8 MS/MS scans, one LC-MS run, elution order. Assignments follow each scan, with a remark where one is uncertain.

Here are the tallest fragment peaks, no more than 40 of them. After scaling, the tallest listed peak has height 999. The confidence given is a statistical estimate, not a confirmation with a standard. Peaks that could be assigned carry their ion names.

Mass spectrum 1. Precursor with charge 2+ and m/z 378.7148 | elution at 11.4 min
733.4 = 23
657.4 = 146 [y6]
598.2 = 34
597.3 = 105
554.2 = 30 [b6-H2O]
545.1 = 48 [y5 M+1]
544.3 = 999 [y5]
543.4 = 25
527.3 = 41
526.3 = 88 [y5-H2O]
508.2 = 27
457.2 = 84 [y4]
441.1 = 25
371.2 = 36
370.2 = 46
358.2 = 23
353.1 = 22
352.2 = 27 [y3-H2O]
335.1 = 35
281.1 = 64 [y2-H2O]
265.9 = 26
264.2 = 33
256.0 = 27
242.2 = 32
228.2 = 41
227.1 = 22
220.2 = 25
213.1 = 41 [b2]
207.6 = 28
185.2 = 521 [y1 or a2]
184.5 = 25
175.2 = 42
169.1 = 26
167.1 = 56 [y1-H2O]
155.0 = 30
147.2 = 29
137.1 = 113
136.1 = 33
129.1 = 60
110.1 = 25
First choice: VISSANR[Label:13C(6)15N(4)] [99%]
Mass error: -1.9 ppm; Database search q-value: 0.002

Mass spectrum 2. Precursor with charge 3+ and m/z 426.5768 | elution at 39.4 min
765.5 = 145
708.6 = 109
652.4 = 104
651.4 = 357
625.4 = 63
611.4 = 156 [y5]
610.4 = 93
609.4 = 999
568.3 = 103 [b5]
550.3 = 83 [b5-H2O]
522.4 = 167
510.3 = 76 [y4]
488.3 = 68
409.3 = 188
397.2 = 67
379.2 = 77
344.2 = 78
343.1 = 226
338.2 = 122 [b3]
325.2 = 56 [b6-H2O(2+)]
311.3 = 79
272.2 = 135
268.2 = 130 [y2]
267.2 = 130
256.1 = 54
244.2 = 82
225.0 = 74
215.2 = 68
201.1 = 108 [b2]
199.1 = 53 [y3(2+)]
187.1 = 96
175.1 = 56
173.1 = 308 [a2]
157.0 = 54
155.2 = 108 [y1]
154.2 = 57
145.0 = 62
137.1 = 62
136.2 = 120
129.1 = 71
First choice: LSHETVTIELK[Label:13C(6)15N(2)] [99%]
Mass error: -2.5 ppm; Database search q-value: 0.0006

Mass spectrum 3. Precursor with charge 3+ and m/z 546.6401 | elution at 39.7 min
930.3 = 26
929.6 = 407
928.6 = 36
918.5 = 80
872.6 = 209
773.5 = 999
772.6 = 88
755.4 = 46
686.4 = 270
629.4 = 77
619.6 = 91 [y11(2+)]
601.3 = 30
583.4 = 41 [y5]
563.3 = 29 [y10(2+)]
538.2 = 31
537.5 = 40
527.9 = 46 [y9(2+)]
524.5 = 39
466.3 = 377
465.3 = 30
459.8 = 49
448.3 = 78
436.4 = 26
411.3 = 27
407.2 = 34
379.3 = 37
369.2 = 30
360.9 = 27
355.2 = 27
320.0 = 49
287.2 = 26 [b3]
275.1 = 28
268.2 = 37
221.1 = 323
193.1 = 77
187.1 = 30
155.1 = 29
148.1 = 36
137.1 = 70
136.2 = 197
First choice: DNGLLAK[Label:13C(6)15N(2)]PTHGDIIR[Label:13C(6)15N(4)] [75%]; another sequence or form [25%]

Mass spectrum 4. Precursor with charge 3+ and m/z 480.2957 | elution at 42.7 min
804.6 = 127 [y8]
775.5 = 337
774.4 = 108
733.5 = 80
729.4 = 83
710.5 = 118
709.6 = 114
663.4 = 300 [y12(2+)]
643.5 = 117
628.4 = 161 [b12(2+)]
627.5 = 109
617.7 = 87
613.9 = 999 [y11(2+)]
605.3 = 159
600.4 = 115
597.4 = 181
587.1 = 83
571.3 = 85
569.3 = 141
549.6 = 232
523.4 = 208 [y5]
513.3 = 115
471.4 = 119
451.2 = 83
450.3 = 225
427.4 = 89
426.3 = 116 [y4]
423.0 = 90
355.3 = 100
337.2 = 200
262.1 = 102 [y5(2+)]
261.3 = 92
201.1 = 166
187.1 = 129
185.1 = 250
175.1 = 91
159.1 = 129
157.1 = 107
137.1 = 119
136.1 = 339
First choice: LVQQR[Label:13C(6)15N(4)]PALPGLAR[Label:13C(6)15N(4)] [99%]
Mass error: -2.1 ppm; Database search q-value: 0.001

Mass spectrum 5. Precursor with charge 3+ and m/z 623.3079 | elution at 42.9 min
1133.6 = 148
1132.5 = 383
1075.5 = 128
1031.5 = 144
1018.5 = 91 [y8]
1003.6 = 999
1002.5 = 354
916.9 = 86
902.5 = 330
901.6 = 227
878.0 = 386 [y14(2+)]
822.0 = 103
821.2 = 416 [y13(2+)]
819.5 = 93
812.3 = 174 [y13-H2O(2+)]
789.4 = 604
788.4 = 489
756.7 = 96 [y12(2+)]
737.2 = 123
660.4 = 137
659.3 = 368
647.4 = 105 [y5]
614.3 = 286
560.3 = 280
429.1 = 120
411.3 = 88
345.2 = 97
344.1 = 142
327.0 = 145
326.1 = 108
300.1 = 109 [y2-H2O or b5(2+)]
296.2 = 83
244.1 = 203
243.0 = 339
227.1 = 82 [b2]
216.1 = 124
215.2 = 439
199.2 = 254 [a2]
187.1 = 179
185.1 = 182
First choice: ILENEK[Label:13C(6)15N(2)]DLEEAEEYK[Label:13C(6)15N(2)] [60%]; another sequence or form [40%]

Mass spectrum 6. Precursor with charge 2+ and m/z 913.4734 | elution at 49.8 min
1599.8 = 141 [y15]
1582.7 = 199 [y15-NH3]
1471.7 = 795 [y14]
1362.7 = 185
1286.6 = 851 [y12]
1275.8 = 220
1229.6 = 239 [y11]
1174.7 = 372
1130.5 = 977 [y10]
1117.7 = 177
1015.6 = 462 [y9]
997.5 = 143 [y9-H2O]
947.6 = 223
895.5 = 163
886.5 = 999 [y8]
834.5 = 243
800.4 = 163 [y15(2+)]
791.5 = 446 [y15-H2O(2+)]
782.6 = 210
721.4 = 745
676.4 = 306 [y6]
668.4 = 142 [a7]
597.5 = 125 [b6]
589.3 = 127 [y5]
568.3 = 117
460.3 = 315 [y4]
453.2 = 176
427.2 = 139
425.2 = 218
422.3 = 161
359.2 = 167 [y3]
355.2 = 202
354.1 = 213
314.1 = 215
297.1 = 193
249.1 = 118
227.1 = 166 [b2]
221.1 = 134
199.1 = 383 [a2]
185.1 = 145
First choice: IIQGQGVDEPLSETGFK[Label:13C(6)15N(2)] [99%]
Mass error: -1.4 ppm; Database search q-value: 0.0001

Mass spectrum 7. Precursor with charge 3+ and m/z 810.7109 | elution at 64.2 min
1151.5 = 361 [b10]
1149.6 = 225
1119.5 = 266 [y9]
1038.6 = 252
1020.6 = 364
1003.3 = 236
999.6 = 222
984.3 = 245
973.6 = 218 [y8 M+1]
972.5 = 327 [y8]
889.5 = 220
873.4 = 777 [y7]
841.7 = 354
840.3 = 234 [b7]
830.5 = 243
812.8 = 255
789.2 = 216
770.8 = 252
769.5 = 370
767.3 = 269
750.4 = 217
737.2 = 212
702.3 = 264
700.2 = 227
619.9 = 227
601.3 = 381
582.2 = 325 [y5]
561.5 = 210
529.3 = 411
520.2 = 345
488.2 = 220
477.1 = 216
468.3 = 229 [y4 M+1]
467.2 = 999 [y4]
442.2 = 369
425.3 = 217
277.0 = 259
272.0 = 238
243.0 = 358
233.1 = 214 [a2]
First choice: FLYGC[Carbamidomethyl]QAPTIC[Carbamidomethyl]FVYQDPQGR[Label:13C(6)15N(4)] [90%]
Mass error: -2.6 ppm; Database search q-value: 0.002

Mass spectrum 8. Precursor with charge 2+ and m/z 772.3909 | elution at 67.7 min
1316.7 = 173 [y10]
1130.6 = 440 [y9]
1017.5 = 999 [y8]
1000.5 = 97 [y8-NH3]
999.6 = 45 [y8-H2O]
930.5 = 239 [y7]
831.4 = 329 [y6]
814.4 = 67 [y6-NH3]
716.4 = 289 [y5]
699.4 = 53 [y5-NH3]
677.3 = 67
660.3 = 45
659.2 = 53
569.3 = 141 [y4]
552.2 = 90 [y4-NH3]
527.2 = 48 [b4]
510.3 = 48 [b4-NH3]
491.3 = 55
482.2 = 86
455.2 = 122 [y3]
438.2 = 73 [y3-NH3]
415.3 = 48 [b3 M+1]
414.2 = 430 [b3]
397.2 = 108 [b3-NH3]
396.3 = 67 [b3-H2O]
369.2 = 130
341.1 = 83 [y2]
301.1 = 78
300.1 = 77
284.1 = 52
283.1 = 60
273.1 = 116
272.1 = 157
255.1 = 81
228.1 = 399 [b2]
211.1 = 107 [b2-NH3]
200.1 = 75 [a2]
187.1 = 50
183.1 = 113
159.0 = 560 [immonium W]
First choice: LNWLSVDFNNWK[Label:13C(6)15N(2)] [99%]
Mass error: -2.5 ppm; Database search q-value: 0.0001

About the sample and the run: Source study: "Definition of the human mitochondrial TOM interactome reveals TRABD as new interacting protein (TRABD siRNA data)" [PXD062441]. The sample analysed here came from Homo sapiens. Conditions of this sample: strain: HEK293 Flp-In T-REx; material: whole cell lysate; medium: SILAC DMEM high glucose with 10% dialyzed FBS; time: 72 h after siRNA transfection; silac mix: TRABD siRNA versus non-targeting siRNA. Digestion of the proteins employed trypsin. Acquisition: HCD on Orbitrap Ascend. Fragment m/z values are accurate only to about 0.5.